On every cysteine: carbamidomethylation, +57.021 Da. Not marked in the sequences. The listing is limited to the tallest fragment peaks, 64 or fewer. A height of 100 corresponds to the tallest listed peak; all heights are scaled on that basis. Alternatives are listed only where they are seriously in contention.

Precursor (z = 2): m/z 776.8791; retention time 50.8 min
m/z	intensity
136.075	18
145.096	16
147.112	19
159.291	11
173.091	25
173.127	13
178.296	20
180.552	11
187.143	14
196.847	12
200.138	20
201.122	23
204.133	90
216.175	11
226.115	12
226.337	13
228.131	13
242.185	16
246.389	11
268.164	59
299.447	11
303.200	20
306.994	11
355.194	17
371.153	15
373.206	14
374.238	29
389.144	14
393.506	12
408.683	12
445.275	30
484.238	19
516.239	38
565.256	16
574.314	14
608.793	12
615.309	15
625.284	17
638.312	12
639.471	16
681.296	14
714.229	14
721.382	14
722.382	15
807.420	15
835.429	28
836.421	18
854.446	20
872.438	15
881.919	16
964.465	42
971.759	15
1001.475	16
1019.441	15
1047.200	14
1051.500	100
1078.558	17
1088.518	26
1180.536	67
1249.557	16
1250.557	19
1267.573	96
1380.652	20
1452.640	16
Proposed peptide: ATLSESENFEAAVGK [0.99]
Molecular formula: C66H105N17O26; Matched intensity: 58%; Bond coverage: 13 of 14; Protein: N-acylethanolamine-hydrolyzing acid amidase (NAAA, Q02083); Protein positions: 222-236; Organism: Homo sapiens
Matched peaks:
mz,ion
145.10,a2
147.11,y1
173.09,b2
173.13,int(LS-28)
201.12,int(LS)
204.13,y2
228.13,int(AVG)
268.16,b3-18
303.20,y3
355.19,b4-18
373.21,b4
374.24,y4
445.28,y5
484.24,b5-18
574.31,y6
625.28,y12-18^2+
721.38,y7
835.43,y8
964.47,y9
1051.50,y10
1180.54,y11
1249.56,y12-18
1250.56,b12
1267.57,y12
1380.65,y13

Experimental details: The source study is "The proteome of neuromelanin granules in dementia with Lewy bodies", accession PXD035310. Species sampled: Homo sapiens. Proteolysis: trypsin. Spectra were recorded on Orbitrap Fusion Lumos using HCD fragmentation.